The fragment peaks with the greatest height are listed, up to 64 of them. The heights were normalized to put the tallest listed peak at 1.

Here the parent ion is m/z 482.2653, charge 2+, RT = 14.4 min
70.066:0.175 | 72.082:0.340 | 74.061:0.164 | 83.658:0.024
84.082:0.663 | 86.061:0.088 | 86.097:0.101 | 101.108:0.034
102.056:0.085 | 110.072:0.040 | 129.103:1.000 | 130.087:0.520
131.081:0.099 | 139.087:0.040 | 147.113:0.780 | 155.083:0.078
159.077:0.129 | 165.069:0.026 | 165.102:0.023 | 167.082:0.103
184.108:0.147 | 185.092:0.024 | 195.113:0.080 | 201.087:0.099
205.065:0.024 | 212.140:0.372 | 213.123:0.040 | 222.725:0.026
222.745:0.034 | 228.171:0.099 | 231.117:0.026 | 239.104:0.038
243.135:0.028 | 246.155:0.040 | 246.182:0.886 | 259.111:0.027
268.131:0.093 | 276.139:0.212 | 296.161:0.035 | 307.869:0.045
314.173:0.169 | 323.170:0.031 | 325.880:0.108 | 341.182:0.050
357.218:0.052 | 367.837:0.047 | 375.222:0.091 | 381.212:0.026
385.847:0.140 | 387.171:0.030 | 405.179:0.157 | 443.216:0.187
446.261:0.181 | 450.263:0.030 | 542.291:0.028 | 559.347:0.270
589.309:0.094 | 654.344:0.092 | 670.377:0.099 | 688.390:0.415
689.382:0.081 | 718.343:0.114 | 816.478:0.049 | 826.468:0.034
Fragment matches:
147.113,y1 +K
246.182,y2 +V
375.222,y3 +E
446.261,y4 +A
559.347,y5 +I
688.390,y6 +E
816.478,y7 +K
276.139,b2 +M(+15.99)K
405.179,b3 +E
589.309,b5 +IA
718.343,b6 +E
129.103,y1-H2O
130.087,y1-NH3
228.171,y2-H2O
357.218,y3-H2O
670.377,y6-H2O
212.140,b2-CH4SO
259.111,b2-NH3
341.182,b3-CH4SO
387.171,b3-H2O
654.344,b6-CH4SO
450.263,precursor-CH4SO++
201.087,internal-AE
243.135,internal-EI
296.161,internal-EIA-H2O
314.173,internal-EIA
443.216,internal-EIAE
72.082,imm V
84.082,imm K-NH3
86.097,imm L/I
101.108,imm K
102.056,imm E
Plausible peptides:
1. M(+15.99)KEIAEVK, 99%
Mods: oxidation on M1; Theoretical neutral mass: 962.5107 Da; Precursor mass error: +5.6 ppm; Share of listed intensity explained: 78%; Backbone bonds with an ion: 7 of 7; From protein: non-chaperonin molecular chaperone ATPase (SMACR_04972, A0A8S8ZGD3); Protein positions: 198-205; Observed mass: 962.516 Da

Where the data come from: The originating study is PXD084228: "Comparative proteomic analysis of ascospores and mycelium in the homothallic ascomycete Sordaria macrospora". Sample species: Sordaria macrospora. Sample details: genotype: wild type; medium: SWG medium. Peptides were generated by digestion with trypsin. Instrument: Q Exactive HF, HCD.